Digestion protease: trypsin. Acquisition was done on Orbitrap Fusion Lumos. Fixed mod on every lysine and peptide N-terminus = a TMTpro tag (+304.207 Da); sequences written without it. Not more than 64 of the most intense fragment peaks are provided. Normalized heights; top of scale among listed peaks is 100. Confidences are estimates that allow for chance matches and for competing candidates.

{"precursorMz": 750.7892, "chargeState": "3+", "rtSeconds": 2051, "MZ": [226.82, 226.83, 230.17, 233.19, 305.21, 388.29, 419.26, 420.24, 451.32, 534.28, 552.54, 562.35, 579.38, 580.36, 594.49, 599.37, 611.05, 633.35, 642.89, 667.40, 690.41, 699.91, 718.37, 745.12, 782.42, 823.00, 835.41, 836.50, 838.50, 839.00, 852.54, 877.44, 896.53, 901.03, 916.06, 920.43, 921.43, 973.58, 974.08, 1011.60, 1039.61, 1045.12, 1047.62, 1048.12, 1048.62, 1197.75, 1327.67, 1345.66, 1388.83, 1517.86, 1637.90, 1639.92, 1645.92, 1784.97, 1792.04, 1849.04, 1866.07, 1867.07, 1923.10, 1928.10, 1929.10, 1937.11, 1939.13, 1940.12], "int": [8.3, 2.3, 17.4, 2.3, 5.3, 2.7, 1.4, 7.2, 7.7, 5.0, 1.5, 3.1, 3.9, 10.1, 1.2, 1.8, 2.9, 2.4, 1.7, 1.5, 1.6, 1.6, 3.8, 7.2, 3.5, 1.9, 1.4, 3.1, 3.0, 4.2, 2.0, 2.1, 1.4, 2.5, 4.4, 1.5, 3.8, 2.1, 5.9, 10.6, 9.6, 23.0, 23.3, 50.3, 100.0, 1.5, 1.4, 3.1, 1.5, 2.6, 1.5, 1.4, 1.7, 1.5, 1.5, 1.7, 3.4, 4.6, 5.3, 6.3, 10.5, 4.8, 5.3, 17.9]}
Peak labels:
* 451.32 = y1 +K
* 579.38 = y2 +Q
* 1197.75 = y5 +GKE
* 599.37 = y5^2
* 642.89 = y6^2 +S
* 699.91 = y7^2 +N
* 916.06 = y8^2 +K
* 611.05 = y8^3
* 420.24 = b1 +D
* 852.54 = b2 +K
* 836.50 = b7^2
* 562.35 = y2-17
* 690.41 = y3-18
* 745.12 = precursor-17^3
* 305.21 = cleaved tag
What it could be:
  DKNSGKEQK (prob. 90%)
Modified residues: only the fixed ones | Chemical formula: C73[13C]28H172N18[15N]8O29 | Calculated monoisotopic mass: 2249.3486 Da | Explained intensity: 13% | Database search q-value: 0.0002 | Order taken from the database: G5-E7
Likely interfering peptide: NDVSDSEK (2+, m/z 751.40): b2 534.28, y2 580.36, b3 633.35, y3 667.40, y4 782.42, b5 835.41